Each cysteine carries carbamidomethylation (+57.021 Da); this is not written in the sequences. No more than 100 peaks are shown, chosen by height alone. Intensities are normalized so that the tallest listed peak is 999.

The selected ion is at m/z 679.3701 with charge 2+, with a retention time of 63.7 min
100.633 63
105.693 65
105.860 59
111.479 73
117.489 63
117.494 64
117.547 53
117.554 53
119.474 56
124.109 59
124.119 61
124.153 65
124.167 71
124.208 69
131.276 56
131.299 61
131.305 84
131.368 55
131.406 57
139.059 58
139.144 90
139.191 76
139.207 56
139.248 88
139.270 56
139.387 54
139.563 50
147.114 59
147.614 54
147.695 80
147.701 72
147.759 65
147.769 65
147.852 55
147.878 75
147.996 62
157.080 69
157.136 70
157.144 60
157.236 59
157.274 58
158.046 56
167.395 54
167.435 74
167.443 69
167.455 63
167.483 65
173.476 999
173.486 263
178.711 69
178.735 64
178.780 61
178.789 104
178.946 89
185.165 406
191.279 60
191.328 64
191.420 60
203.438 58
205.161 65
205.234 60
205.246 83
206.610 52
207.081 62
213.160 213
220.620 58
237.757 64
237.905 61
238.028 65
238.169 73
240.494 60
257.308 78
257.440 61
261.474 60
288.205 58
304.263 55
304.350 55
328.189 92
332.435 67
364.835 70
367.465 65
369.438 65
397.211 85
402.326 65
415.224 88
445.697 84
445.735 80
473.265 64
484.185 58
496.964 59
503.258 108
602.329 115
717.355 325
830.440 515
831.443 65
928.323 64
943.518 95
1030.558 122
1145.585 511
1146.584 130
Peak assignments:
m/z 503.258: y4
m/z 602.329: y5 +V
m/z 717.355: y6 +D
m/z 830.440: y7 +L
m/z 943.518: y8 +I
m/z 1030.558: y9 +S
m/z 1145.585: y10 +D
m/z 213.160: b2 +IV
m/z 328.189: b3 +D
m/z 415.224: b4 +S
m/z 397.211: b4-H2O
m/z 185.165: a2
m/z 831.443: y7 13C
m/z 1146.584: y10 13C
Putative peptide: IVDSILDVAQER (99%)
Monoisotopic mass: 1356.7249 Da; Error: +0.6 ppm; Bonds covered: 7 of 11; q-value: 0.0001; Organism: Nitratidesulfovibrio vulgaris; Measured neutral mass: 1356.726 Da

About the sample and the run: Taxon: Nitratidesulfovibrio vulgaris str. Hildenborough. Conditions of this sample: strain: Hildenborough DSM 644; material: whole cell pellet; treatment: no sulfamethoxazole; dose: 0 µM; medium: hydrogen, acetate, sulfate; time: day 31, late stationary phase; extract: tryptic digest of crude extract. Digest: trypsin. Acquisition: HCD on Orbitrap Fusion.